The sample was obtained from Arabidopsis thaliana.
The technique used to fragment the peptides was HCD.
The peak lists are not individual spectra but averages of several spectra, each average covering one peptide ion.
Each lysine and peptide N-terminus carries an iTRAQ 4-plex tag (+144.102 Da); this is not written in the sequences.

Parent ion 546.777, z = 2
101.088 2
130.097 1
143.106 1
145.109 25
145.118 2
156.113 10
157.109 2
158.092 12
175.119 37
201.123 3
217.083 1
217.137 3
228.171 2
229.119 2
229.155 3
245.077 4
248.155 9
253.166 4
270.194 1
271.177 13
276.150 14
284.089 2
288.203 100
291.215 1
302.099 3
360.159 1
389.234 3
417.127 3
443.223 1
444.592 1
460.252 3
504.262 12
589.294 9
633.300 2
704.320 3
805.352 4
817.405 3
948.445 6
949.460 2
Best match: MIDEGDLR (0.99)
Monoisotopic mass: 1091.5403 Da
Cleavages seen: 6 of 7
Protein's organism: Arabidopsis thaliana
Peak labels: cleaved tag 145.109, y1-H2O 157.109, y1-NH3 158.092, y1 175.119, internal-ID-CO 201.123, internal-DE-CO 217.083, internal-ID 229.119, internal-DE 245.077, a1 248.155, y2-H2O 270.194, y2-NH3 271.177, b1 276.150, internal-DEG-H2O 284.089, y2 288.203, internal-DEG 302.099, b2 389.234, internal-DEGD 417.127, y4-NH3 443.223, y4 460.252, b3 504.262, y5 589.294, b4 633.300, y6 704.320, b6 805.352, y7 817.405